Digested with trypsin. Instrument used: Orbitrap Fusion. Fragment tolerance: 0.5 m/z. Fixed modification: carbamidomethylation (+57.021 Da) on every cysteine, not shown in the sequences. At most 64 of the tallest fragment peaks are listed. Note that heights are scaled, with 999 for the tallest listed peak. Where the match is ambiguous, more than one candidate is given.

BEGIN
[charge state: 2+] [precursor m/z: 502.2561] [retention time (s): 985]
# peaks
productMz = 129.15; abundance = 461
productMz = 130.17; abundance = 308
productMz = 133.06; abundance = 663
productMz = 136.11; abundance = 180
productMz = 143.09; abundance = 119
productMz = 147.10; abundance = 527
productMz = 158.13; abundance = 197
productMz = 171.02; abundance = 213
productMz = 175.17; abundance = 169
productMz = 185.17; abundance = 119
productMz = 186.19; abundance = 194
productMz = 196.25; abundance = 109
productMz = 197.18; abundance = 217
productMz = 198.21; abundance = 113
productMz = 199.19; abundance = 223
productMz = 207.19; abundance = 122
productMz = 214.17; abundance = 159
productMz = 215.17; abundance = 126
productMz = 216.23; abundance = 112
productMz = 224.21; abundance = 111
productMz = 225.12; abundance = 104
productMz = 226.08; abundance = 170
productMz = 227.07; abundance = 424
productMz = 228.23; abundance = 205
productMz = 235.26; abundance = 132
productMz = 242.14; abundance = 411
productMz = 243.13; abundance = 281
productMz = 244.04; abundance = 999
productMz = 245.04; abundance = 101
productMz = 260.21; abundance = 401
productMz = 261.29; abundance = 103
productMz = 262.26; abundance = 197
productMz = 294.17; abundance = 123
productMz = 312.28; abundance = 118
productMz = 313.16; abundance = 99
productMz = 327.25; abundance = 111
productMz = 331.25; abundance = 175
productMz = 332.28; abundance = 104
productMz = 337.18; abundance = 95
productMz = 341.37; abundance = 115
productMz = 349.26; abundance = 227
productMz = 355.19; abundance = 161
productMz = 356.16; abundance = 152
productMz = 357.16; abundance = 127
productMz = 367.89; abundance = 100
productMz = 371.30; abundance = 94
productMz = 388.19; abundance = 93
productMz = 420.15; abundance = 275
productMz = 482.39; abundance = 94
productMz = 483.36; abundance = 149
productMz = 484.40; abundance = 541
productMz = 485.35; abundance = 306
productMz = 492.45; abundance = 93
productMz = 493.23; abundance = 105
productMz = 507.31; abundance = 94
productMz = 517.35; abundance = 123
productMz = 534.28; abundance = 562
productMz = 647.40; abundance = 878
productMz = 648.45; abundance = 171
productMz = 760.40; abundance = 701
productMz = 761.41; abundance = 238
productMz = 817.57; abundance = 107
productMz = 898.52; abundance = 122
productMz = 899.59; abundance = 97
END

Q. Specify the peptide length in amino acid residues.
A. 9 residues in total.

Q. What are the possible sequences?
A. DQIINASDK, very strong, 99%

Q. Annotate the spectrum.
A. y1 (147.10); y2 (262.26); y3 (349.26); y4 (420.15); y5 (534.28); y6 (647.40); y7 (760.40); b2 (244.04); y1-H2O (129.15); b2-H2O (226.08); b2-NH3 (227.07); prec-H2O++ (493.23); y6 isotope (648.45); y7 isotope (761.41)